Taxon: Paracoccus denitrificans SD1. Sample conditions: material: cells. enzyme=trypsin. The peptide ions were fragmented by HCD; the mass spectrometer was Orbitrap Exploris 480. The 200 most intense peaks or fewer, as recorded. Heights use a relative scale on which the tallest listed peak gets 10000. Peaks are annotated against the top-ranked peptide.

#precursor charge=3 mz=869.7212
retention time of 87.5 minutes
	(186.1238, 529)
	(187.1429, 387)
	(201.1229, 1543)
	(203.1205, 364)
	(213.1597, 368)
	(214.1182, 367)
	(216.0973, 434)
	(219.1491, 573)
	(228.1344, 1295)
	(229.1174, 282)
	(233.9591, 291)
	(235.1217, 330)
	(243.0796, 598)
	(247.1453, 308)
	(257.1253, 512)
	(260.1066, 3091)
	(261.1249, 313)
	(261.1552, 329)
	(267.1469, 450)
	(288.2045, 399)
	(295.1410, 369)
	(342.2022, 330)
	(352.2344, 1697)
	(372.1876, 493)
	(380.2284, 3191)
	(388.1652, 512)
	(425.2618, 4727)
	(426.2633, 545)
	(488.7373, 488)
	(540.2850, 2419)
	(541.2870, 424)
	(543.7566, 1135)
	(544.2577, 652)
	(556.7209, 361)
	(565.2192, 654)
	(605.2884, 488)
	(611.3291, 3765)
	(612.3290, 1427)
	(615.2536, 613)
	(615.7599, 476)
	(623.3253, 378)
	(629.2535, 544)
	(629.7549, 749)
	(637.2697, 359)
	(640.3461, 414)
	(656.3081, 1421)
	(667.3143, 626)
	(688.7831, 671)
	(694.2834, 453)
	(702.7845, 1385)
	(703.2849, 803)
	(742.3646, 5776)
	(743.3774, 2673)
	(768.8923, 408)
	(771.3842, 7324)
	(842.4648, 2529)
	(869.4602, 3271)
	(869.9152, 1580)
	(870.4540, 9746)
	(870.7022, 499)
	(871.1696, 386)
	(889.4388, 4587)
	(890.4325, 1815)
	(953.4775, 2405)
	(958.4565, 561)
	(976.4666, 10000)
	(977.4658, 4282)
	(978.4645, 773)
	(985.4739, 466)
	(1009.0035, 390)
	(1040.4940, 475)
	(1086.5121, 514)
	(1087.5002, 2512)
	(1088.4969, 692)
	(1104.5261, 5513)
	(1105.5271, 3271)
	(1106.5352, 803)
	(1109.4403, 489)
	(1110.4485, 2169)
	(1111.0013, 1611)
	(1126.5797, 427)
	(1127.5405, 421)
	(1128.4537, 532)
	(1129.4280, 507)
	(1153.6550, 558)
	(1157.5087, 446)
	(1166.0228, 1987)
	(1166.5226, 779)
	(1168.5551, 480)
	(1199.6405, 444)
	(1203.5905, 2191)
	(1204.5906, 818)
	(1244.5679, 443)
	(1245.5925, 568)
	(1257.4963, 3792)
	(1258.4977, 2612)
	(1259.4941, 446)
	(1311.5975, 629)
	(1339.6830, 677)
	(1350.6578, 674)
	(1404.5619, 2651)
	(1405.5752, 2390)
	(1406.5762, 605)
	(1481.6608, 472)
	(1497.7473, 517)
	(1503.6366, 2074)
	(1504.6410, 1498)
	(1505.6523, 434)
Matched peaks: int(QS) at 216.10, int(FV-CO) at 219.15, int(VQ) at 228.13, b2-NH3 at 243.08, int(FV) at 247.15, int(QQ) at 257.13, b2 at 260.11, y2 at 288.20, b3 at 388.17, y3 at 425.26, y3 M+1 at 426.26, y8^2 at 488.74, y4 at 540.29, y4 M+1 at 541.29, y9-H2O^2 at 543.76, y9-H2O^2 M+1 at 544.26, y5 at 611.33, y5 M+1 at 612.33, b10^2 at 629.25, b10^2 M+1 at 629.75, y11-NH3^2 at 667.31, b11-NH3^2 at 694.28, b11^2 at 702.78, b11^2 M+1 at 703.28, y6 at 742.36, y7 at 889.44, y8-H2O at 958.46, y8 at 976.47, y8 M+1 at 977.47, y8 M+2 at 978.46, y9-H2O at 1086.51, y9-NH3 at 1087.50, y9-NH3 M+1 at 1088.50, y9 at 1104.53, y9 M+1 at 1105.53, y9 M+2 at 1106.54, b9 at 1110.45, y19-NH3^2 at 1166.02, y19-NH3^2 M+1 at 1166.52, y10 at 1203.59, y10 M+1 at 1204.59, b10 at 1257.50, b10 M+1 at 1258.50, b10 M+2 at 1259.49, y11 at 1350.66, b11 at 1404.56, b11 M+1 at 1405.58, b11 M+2 at 1406.58, y12 at 1497.75, b12 at 1503.64, b12 M+1 at 1504.64, b12 M+2 at 1505.65
Proposed sequence: MQQGYDHSYFFVQSFMADHIR
How sure: 0.99
Formula: C118H163N31O33S2
Mass error: -2.0 ppm
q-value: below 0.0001
Protein match: S-formylglutathione hydrolase (fghA, A1AXZ2)
Residues whose order the peaks leave open: M1-Q2, G4-Y9, I20-R21